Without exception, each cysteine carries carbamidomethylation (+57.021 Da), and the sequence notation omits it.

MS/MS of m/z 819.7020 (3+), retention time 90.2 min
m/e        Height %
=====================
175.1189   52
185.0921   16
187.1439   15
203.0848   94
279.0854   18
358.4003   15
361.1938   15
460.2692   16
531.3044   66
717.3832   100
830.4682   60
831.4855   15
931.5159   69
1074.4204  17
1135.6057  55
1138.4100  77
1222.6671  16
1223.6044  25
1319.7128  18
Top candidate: M(+15.99)MSEERDENPSGFTLWAVWR 0.50; MM(+15.99)SEERDENPSGFTLWAVWR 0.45
Localization is not certain.
Interpreted peaks (first sequence): 717.38 -> y5+, 1138.41 -> b9+, 931.52 -> y7+, 531.30 -> y4+, 830.47 -> y6+, 1135.61 -> y9+, 175.12 -> y1+, 279.09 -> b2+, 1074.42 -> b9-CH4SO+, 185.09 -> PS internal, 460.27 -> y3+

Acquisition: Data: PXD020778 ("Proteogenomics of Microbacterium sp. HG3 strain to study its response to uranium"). The origin of the sample is Microbacterium sp. Digestion of the proteins employed trypsin. What were the spectra measured on? Q Exactive HF.